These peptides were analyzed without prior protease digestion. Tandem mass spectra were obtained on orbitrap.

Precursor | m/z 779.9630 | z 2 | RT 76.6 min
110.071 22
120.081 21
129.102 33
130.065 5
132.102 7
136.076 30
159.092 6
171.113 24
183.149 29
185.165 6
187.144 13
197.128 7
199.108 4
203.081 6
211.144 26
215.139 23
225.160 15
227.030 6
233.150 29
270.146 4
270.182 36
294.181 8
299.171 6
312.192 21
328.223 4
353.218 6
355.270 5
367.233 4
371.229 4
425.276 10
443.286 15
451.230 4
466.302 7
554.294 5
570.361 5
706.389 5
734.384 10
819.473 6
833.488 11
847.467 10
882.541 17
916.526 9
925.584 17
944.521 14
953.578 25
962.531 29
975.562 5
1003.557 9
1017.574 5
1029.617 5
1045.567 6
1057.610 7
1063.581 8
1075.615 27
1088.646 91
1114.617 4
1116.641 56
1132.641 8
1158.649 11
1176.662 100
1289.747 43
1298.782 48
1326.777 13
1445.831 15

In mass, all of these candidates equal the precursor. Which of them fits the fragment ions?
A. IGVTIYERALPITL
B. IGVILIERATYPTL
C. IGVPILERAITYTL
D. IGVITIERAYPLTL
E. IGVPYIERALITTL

Answer: D

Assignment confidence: 99%
Fragment ions:
1176.662	y10+
1088.646	a10+
1116.641	b10+
1298.782	a12+
1289.747	y11+
270.182	b3+
136.076	immonium Y
233.150	y2+
183.149	internal-PL-CO
962.531	y8+
1075.615	y9+
211.144	internal-PL
953.578	b9+
171.113	b2+
215.139	y2-H2O+
312.192	internal-PLT
925.584	a9+
882.541	b8+
443.286	y4+
1445.831	y13+
944.521	y8-H2O+
1326.777	b12+
833.488	y7+
1158.649	y10-H2O+
425.276	y4-H2O+
294.181	internal-PLT-H2O
132.102	y1+
1057.610	y9-H2O+
466.302	b5-H2O+
371.229	internal-GVIT
328.223	y3-H2O+